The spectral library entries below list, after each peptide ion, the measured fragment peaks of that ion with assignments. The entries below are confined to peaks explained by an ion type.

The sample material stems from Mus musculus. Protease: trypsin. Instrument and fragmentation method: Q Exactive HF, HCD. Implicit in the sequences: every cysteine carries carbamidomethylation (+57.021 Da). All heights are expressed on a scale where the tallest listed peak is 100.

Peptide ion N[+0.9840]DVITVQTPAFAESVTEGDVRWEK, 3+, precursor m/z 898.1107
197.129 = 9.27 internal IT-18
201.123 = 22.38 internal TV
212.103 = 11.16 internal QT-18
215.138 = 13.53 internal IT
228.134 = 23.69 internal VQ
230.112 = 14.55 internal QT
231.061 = 55.08 b2
302.134 = 40.14 a3
316.165 = 9.60 internal PAF
329.181 = 13.57 internal TVQ
330.129 = 100.00 b3
415.218 = 15.27 a4
443.213 = 17.31 b4
526.252 = 24.65 b5-18
544.258 = 18.51 b5
625.318 = 21.66 b6-18
717.400 = 45.63 y5
889.451 = 26.93 y7
910.942 = 72.22 y16^2
961.471 = 38.26 y17^2
1016.495 = 13.84 y18-18^2
1016.993 = 27.78 y18-17^2
1025.490 = 20.75 y18^2
1075.026 = 17.86 y19^2
1116.548 = 12.21 y20-18^2
1119.540 = 37.50 y9
1125.564 = 44.04 y20^2
1182.088 = 11.58 y21^2
1182.596 = 18.48 y21^2 isotope
1218.610 = 19.68 y10
1231.616 = 13.53 y22^2
1305.641 = 32.23 y11
1434.689 = 25.61 y12
1505.712 = 34.99 y13
1652.783 = 12.30 y14
1653.781 = 14.66 y14 isotope
1820.891 = 50.29 y16
1921.910 = 9.27 y17
Confidence in the match: highly likely

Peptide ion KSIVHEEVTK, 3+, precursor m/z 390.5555
84.045 = 4.56 immonium E-18
84.081 = 100.00 immonium K-17
86.097 = 15.12 immonium L/I
102.055 = 5.55 immonium E
110.072 = 51.27 immonium H
129.102 = 58.84 y1-18
130.086 = 15.55 y1-17
147.113 = 14.40 y1
199.108 = 2.12 b2-17
230.150 = 2.33 y2-18
248.161 = 6.14 y2
274.664 = 2.92 b5-17^2
283.176 = 2.70 b5^2
347.230 = 3.16 y3
371.689 = 8.88 y6^2
384.880 = 11.97 precursor-17^3
403.706 = 6.62 b7-17^2
411.263 = 2.38 b4-17
412.218 = 3.53 b7^2
495.221 = 2.29 internal VHEE
512.279 = 2.50 b9^2
521.283 = 11.66 y9^2
587.302 = 3.05 y5-18
605.310 = 8.48 y5
742.373 = 9.52 y6
841.442 = 7.50 y7
Confidence in the match: almost certain